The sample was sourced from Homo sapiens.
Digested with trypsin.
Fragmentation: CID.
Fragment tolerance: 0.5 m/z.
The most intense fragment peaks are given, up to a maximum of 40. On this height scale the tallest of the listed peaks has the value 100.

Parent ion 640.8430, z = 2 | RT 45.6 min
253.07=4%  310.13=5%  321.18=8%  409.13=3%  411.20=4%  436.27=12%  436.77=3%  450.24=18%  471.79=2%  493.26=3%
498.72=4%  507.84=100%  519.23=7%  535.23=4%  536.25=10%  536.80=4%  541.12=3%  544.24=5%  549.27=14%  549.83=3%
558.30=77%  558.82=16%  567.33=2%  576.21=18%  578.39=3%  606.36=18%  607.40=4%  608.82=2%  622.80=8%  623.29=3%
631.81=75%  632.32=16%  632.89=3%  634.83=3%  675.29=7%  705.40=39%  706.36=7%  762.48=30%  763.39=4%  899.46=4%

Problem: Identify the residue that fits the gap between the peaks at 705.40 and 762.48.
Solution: The gap equals 57.08 and corresponds to glycine (G), which has a residue mass of 57.02.

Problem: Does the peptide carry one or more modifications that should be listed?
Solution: Yes (a TMTpro tag on the N-terminus).

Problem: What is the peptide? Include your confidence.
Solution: {"[TMTpro]-STLVGHDTF": "99%"}

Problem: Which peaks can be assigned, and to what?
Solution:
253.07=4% [?]  310.13=5% [?]  321.18=8% [?]  409.13=3% [?]  411.20=4% [?]  436.27=12% [y(8)-H2O 2+]  436.77=3% [?]  450.24=18% [b(6) 2+]  471.79=2% [?]  493.26=3% [b(2)]
498.72=4% [?]  507.84=100% [b(7) 2+]  519.23=7% [y(4)]  535.23=4% [?]  536.25=10% [?]  536.80=4% [?]  541.12=3% [?]  544.24=5% [?]  549.27=14% [b(8)-H2O 2+]  549.83=3% [?]
558.30=77% [b(8) 2+]  558.82=16% [?]  567.33=2% [?]  576.21=18% [y(5)]  578.39=3% [a(3)]  606.36=18% [b(3)]  607.40=4% [b(3) isotope]  608.82=2% [?]  622.80=8% [?]  623.29=3% [?]
631.81=75% [precursor-H2O 2+]  632.32=16% [?]  632.89=3% [?]  634.83=3% [?]  675.29=7% [y(6)]  705.40=39% [b(4)]  706.36=7% [b(4) isotope]  762.48=30% [b(5)]  763.39=4% [b(5) isotope]  899.46=4% [b(6)]